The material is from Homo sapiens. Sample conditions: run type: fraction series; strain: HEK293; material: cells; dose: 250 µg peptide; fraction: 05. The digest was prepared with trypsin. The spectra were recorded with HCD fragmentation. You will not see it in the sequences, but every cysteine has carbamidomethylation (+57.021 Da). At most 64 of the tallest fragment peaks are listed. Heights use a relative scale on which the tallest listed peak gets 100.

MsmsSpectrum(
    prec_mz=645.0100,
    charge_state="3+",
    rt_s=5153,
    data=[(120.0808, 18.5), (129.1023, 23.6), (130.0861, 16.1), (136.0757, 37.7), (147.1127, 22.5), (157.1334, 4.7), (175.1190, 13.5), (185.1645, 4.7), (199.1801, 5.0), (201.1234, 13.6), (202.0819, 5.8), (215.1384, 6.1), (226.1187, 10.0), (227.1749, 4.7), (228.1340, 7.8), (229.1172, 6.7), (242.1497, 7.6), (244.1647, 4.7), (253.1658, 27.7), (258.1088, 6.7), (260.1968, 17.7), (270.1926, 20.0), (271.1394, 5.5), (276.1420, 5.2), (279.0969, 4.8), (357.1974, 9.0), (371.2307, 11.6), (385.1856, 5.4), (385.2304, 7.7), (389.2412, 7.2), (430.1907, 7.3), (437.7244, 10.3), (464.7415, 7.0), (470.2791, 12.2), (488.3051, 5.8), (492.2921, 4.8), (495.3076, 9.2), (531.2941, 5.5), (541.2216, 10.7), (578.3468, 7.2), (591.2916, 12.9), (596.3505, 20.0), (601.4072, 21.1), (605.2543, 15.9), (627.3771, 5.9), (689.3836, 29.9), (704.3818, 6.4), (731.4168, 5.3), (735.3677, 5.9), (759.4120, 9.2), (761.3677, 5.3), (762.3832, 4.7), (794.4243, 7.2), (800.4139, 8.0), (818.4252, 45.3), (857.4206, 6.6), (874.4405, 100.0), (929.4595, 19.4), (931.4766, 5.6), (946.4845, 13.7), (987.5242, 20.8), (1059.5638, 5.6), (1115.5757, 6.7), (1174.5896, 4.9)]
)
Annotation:
mz,ion
147.11,y1
260.20,y2
389.24,y3
488.31,y4
689.38,y6
818.43,y7
946.48,y8
1059.56,y9
1174.59,y10
270.19,b2
495.31,b4
596.35,b5
759.41,b6
874.44,b7
437.72,b7²⁺
987.52,b8
1115.58,b9
129.10,y1-H2O
130.09,y1-NH3
371.23,y3-H2O
800.41,y7-H2O
929.46,y8-NH3
464.74,y8-H2O²⁺
253.17,b2-NH3
175.12,b3-H2O²⁺
857.42,b7-NH3
731.42,a6
201.12,int. DL-CO
202.08,int. SN
226.12,int. PQ
229.12,int. DL
242.15,int. LQ
258.11,int. QE
279.10,int. YD
430.19,int. ESNV
605.25,int. PQTYD
136.08,imm(Y)
Possible sequences:
* LRPQTYDLQESNVQ[+0.9840]LK, 85%
Modified residues: deamidation on Q14
Elemental formula: C84H137N23O29
Theoretical neutral mass: 1931.9953 Da
Mass error: +6.7 ppm
Matched intensity: 75%
Bond coverage: 12 of 15
From protein: Septin-8 (SEPTIN8, Q92599)
Residues: 83-98
Protein's organism: Homo sapiens
Measured neutral mass: 1932.008 Da
Stretches of unproven order: L1-R2, P3-Q4, S11-N12